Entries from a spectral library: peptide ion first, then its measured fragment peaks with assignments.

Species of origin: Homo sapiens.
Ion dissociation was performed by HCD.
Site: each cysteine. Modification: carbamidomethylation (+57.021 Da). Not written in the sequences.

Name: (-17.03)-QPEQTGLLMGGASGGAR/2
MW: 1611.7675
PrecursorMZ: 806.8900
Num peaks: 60
110.071 2
120.081 3
124.451 2
126.055 2
126.694 2
129.066 7 internal GA
144.007 2
158.092 5 y1-NH3
160.483 2
164.540 2
174.583 2
175.119 13 y1
181.097 4 a2
185.094 2
189.371 2
209.092 7 b2
212.104 11
213.087 2
240.098 16 internal EQ-H2O
246.091 3 internal MGG
246.157 3 y2
258.108 3 internal EQ
303.177 3 y3
306.110 3
323.136 4
324.120 11
338.137 4 b3
341.145 3
355.163 6 internal PEQ
360.199 16 y4
365.418 3
398.163 3
444.425 3
447.230 21 y5
458.236 4
466.193 13 b4
483.706 4
518.268 4 y6
531.219 3
532.216 4
549.231 27 b5-H2O
550.222 13 b5-NH3
567.243 16 b5
575.291 21 y7
589.229 6
606.252 48 b6-H2O
614.303 5 y8-H2O
624.263 16 b6
632.313 100 y8
674.321 3
680.193 3
719.337 6 b7-H2O
737.350 14 b7
738.342 5
763.352 81 y9
876.437 47 y10
989.532 11 y11
1046.555 30 y12
1047.534 20
1147.597 4 y13
Match probability: 99%